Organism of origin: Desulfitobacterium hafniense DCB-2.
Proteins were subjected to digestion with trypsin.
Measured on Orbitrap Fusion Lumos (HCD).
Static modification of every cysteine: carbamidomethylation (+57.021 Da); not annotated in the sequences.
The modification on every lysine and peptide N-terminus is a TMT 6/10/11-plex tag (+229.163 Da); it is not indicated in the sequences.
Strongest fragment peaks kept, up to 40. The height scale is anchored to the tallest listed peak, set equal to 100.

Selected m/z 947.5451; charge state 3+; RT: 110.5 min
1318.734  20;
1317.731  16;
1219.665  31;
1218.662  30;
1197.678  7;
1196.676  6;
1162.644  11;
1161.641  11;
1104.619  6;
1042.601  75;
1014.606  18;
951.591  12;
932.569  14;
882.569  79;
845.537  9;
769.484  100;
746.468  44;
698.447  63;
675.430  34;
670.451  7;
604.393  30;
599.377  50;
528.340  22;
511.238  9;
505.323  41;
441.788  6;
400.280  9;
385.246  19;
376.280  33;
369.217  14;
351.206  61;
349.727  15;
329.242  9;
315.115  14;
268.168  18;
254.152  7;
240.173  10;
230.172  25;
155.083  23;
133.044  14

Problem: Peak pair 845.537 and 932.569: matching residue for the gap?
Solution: The residue matching the gap of 87.032 is serine (S), residue mass 87.032.

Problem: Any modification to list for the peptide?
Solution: No.

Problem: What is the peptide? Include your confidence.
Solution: VAQAVALCPGLTIVGGGDSVAAVEK
Estimated confidence: 99%
Close rivals: -

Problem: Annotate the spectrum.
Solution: 376.280 y1 +K; 505.323 y2 +E; 604.393 y3 +V; 675.430 y4 +A; 746.468 y5 +A; 845.537 y6 +V; 932.569 y7 +S; 1104.619 y9 +GD; 1161.641 y10 +G; 1218.662 y11 +G; 1317.731 y12 +V; 329.242 b1 +V; 400.280 b2 +A; 528.340 b3 +Q; 599.377 b4 +A; 698.447 b5 +V; 769.484 b6 +A; 882.569 b7 +L; 1042.601 b8 +C; 1196.676 b10 +PG; 670.451 a5; 1014.606 a8; 155.083 int(PG); 268.168 int(PGL); 315.115 int(CPG); 369.217 int(PGLT); 385.246 int(GLTI); 133.044 imm. C(cam); 230.172 whole tag; 1162.644 y10 isotope; 1197.678 b10 isotope; 1219.665 y11 isotope; 1318.734 y12 isotope

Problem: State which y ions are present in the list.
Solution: y1, y2, y3, y4, y5, y6, y7, y9, y10, y11 and y12.